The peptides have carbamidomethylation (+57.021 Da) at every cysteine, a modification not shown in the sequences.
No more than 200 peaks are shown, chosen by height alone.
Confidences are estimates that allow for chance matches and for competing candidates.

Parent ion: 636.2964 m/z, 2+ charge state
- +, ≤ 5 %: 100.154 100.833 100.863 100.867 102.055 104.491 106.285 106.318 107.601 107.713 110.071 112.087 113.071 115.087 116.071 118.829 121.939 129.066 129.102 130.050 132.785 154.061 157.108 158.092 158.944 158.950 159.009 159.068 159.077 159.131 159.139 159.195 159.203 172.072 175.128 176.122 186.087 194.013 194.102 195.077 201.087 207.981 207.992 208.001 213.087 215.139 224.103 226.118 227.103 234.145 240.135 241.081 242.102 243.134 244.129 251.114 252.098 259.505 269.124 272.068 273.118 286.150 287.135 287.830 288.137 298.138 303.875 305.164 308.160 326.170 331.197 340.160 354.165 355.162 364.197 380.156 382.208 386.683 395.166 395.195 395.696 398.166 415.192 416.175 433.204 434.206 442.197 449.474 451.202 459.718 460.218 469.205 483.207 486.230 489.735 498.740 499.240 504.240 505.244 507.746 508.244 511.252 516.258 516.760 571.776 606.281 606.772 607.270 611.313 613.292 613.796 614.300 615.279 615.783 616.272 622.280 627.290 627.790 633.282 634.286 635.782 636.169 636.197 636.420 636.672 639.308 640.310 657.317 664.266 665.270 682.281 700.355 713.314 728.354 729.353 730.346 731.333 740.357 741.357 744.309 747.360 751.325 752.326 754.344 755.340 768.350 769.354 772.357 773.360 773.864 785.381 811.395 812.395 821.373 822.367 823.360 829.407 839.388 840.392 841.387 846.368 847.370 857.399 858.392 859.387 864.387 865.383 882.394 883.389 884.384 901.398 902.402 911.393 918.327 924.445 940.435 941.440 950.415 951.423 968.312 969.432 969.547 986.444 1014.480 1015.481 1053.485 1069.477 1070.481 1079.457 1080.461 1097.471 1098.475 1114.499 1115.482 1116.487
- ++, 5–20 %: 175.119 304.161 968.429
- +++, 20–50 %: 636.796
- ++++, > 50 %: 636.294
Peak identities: 636.294 = precursor++ | 636.796 = precursor++ isotope | 968.429 = b8+ | 304.161 = y2+ | 175.119 = y1+ | 1097.471 = b9+ | 395.195 = y6++ | 969.432 = b8+ isotope | 940.435 = a8+ | 516.258 = y8++ | 633.282 = y5+ | 504.240 = y4+ | 1069.477 = a9+ | 839.388 = b7+ | 772.357 = y6-NH3+ | 1098.475 = b9+ isotope | 768.350 = b6+ | 901.398 = y7-NH3+ | 627.290 = precursor-H2O++ | 158.092 = y1-NH3+ | 354.165 = b3+ | 102.055 = Imm-E | 639.308 = b5+ | 941.440 = a8+ isotope | 627.790 = precursor-H2O++ isotope | 112.087 = Imm-R-NH3 | 243.134 = internal EL | 287.135 = y2-NH3+ | 433.204 = y3+ | 516.760 = y8++ isotope | 1070.481 = a9+ isotope | 305.164 = y2+ isotope | 395.696 = y6++ isotope | 811.395 = a7+ | 740.357 = a6+ | 840.392 = b7+ isotope | 507.746 = y8-NH3++ | 751.325 = b6-NH3+ | 326.170 = a3+ | 241.081 = b2+ | 634.286 = y5+ isotope | 286.150 = y2-H2O+ | 505.244 = y4+ isotope | 902.402 = y7-NH3+ isotope | 773.360 = y6-NH3+ isotope | 769.354 = b6+ isotope | 1014.480 = y8-NH3+ | 486.230 = y4-H2O+ | 483.207 = b4+ | 386.683 = y6-NH3++ | 451.202 = y7-NH3++ | 950.415 = b8-H2O+ | 157.108 = y1-H2O+ | 215.139 = internal EL-CO | 622.280 = b5-NH3+ | 741.357 = a6+ isotope | 176.122 = y1+ isotope | 640.310 = b5+ isotope | 822.367 = b7-NH3+ | 611.313 = a5+ | 213.087 = a2+ | 1015.481 = y8-NH3+ isotope | 459.718 = y7++ | 415.192 = y3-H2O+ | 201.087 = internal EA | 1079.457 = b9-H2O+ | 508.244 = y8-NH3++ isotope | 460.218 = y7++ isotope | 752.326 = b6-NH3+ isotope | 571.776 = y9-H2O++ | 288.137 = y2-NH3+ isotope | 821.373 = b7-H2O+ | 951.423 = b8-H2O+ isotope | 434.206 = y3+ isotope | 812.395 = a7+ isotope | 1080.461 = b9-H2O+ isotope | 416.175 = y3-NH3+
Peptide candidates:
1. [Gln->pyro-Glu]-QELEREAEER | near certain
Chemical formula: C51H82N16O22
Mass error: -0.6 ppm
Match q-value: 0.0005
Protein match: Troponin I, cardiac muscle (TNNI3, P19429)
Order not shown by the fragments: Q1-E2

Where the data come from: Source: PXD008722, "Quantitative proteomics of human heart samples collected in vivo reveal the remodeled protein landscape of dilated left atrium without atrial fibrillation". Material from Homo sapiens was analysed. Protein digestion was performed with trypsin. Fragment spectra were generated by HCD and measured on Q Exactive.